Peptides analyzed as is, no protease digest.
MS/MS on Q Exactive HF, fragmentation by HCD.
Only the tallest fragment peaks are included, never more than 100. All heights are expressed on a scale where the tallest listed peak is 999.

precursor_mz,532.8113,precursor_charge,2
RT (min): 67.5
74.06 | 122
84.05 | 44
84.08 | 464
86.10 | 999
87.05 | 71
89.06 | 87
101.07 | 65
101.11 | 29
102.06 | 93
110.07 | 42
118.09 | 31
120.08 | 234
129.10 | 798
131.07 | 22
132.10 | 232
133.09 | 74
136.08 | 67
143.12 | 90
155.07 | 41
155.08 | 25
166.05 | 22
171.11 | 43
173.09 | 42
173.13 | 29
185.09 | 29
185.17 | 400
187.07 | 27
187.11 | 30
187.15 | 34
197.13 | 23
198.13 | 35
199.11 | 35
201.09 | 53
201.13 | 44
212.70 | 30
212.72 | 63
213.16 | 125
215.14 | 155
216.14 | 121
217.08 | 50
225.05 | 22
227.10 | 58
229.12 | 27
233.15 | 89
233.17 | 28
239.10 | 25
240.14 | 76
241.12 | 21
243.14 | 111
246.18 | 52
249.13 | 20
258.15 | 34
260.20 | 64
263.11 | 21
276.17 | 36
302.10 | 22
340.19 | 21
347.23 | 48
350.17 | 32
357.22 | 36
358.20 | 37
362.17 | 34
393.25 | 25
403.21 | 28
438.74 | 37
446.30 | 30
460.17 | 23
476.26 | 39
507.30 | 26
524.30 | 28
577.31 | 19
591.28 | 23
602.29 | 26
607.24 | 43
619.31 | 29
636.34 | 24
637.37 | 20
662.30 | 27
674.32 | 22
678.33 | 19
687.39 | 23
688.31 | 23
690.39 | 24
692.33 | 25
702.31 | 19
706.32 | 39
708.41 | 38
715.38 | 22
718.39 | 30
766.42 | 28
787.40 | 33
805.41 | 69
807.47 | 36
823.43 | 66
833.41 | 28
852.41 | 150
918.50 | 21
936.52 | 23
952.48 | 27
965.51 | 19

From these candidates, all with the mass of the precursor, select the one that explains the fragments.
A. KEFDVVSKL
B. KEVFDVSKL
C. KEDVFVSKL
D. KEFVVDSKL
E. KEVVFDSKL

B; KEVFDVSKL. Matched b and y ions stand at 11 for A, 13 for B, 11 for C, 9 for D and 11 for E.

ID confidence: 99%
Peak annotations: 132.10: y1+ +L, 260.20: y2+ +K, 347.23: y3+ +S, 446.30: y4+ +V, 708.41: y6+ +FD, 807.47: y7+ +V, 936.52: y8+ +E, 258.15: b2+ +KE, 357.22: b3+ +V, 619.31: b5+ +FD, 718.39: b6+ +V, 805.41: b7+ +S, 403.21: b7++, 215.14: y4-NH3++, 690.39: y6-H2O+, 918.50: y8-H2O+, 240.14: b2-H2O+, 241.12: b2-NH3+, 340.19: b3-NH3+, 602.29: b5-NH3+, 787.40: b7-H2O+, 101.11: a1+, 524.30: p-NH3++, 362.17: VFD internal, 84.05: immonium E-H2O, 84.08: immonium K-NH3, 86.10: immonium L/I, 102.06: immonium E, 120.08: immonium F